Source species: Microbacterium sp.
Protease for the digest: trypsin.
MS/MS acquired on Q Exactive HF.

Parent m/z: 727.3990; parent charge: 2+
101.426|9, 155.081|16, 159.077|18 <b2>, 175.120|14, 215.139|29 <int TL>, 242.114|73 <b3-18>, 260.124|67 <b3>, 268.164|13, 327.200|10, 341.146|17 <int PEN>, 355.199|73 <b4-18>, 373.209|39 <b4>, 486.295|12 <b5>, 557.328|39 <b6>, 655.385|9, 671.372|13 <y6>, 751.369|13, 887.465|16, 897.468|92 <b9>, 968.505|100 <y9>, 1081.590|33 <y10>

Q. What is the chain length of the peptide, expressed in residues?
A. Peptide length = 14 residues.

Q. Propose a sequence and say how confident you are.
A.
1. SATLIAPENPLEAK	0.99

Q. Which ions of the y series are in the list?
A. y6, y9 and y10.

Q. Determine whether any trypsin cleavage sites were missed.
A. No site was missed.

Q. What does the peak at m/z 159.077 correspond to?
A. The ion at m/z 159.077 is b2, corresponding to the first 2 residues (SA), charge 1+.